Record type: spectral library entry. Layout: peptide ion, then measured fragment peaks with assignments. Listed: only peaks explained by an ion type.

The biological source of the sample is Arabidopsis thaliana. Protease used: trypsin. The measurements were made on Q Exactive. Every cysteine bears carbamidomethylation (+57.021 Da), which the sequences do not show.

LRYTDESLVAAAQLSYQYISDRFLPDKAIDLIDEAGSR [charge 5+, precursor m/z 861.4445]
519.256	145	y5
539.287	221	b9^2+
574.800	205	b10^2+
610.322	139	b11^2+
634.278	246	y6
747.358	190	y7
750.384	230	y14^2+
847.396	226	b7-18
865.402	275	b7
895.790	257	y23^3+
924.796	802	y24^3+
950.492	150	a8
962.498	650	y25^3+
975.480	348	y9
978.489	969	b8
1005.178	445	y26^3+
1028.860	484	y27^3+
1052.540	251	y28^3+
1059.538	250	y19^2+
1076.223	401	y29^3+
1077.557	494	b9
1088.557	196	y10
1116.083	245	y20^2+
1148.603	319	b10
1159.590	233	y11
1197.620	450	y21^2+
1219.629	147	b11
1273.620	250	b12-17
1290.671	172	b12
1343.191	231	y23^2+
1386.700	999	y24^2+
1418.730	149	b13
1443.237	353	y25^2+
1499.785	299	y14
Estimated probability: 99%

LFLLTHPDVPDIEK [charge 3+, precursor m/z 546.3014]
389.236	88	y3
516.262	46	y9-18^2+
525.264	159	y9^2+
575.796	115	y10^2+
601.318	275	y5
632.328	164	y11^2+
688.872	551	y12^2+
700.386	140	y6
762.411	194	y13^2+
815.417	73	y7
912.465	999	y8
1049.530	116	y9
Estimated probability: 99%